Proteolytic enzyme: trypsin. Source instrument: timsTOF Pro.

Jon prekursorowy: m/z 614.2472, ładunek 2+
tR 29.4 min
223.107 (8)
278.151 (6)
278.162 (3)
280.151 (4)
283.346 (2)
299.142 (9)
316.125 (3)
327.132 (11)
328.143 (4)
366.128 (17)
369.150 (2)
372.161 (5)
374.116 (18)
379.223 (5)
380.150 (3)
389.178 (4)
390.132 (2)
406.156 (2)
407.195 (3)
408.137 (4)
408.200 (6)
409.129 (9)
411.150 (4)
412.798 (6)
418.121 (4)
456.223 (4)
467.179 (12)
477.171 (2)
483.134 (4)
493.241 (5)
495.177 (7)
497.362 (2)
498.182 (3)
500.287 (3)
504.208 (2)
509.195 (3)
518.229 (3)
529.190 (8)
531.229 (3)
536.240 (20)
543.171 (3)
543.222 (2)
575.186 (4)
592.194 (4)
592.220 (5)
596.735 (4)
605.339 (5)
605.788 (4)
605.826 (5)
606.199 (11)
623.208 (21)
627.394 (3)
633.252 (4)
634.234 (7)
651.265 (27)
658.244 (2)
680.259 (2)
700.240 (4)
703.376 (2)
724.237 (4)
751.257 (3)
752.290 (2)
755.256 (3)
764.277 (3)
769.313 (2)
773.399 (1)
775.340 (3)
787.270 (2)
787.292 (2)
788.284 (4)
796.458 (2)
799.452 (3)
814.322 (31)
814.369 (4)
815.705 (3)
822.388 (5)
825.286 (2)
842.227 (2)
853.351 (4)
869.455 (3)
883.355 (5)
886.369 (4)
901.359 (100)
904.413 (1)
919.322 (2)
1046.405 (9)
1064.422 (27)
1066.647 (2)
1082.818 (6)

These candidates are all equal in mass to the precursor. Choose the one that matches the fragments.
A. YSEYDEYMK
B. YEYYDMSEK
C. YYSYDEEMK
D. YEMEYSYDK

Answer: C (YYSYDEEMK). Matched ions (b and y): 5 for A, 1 for B, 8 for C and 1 for D.

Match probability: 99%
Peaks accounted for: 278.15 = y2, 299.14 = a2, 327.13 = b2, 366.13 = SYD internal, 374.12 = DEE internal, 390.13 = EEM internal, 407.20 = y3, 408.14 = YDE internal, 518.23 = y4-H2O, 529.19 = YSYD internal, 536.24 = y4, 633.25 = y5-H2O, 634.23 = y5-NH3, 651.27 = y5, 814.32 = y6, 883.36 = y7-H2O, 901.36 = y7, 1046.41 = y8-H2O, 1064.42 = y8